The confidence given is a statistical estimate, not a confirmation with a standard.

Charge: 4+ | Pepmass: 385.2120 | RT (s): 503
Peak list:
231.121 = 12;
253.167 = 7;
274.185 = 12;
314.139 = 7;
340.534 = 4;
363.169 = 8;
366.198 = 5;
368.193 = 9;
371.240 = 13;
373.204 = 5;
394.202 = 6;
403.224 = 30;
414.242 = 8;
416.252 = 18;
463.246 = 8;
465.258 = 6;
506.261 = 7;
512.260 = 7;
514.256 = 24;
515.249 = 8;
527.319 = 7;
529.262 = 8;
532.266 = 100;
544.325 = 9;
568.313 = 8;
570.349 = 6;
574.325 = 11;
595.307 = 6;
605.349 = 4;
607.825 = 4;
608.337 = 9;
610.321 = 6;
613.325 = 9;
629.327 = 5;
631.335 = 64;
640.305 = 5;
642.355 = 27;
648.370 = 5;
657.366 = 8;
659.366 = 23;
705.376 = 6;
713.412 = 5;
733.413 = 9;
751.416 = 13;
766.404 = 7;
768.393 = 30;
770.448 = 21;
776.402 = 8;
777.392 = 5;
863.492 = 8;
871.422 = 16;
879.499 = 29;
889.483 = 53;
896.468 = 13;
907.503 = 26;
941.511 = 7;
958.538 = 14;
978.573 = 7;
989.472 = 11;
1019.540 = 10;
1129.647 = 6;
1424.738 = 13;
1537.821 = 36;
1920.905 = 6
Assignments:
253.167 → b2-NH3
274.185 → y2
371.240 → a3
403.224 → y3
414.242 → internal REK
506.261 → y8++
514.256 → y4-H2O
515.249 → y4-NH3
527.319 → b4
529.262 → internal REKD
532.266 → y4
568.313 → b9++
613.325 → y5-H2O
631.335 → y5
642.355 → b5
768.393 → y6
770.448 → b6
879.499 → a7
889.483 → b7-H2O
896.468 → y7
907.503 → b7
1424.738 → y11
1537.821 → parent
Suggested sequence: LREKDKHVEEVR [very high, 99%]
PTMs: none
Calculated mass: 1536.8372 Da
Mass error: -11.9 ppm
Matched intensity: 62%
Order not fixed by the main ion series: R2-K4, V11-R12

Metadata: The sample was obtained from Rattus norvegicus. Conditions of this sample: material: striatal slice releasate; extract: C18 microbead capture. These peptides were analyzed without prior protease digestion. The spectra were recorded on timsTOF Pro 2.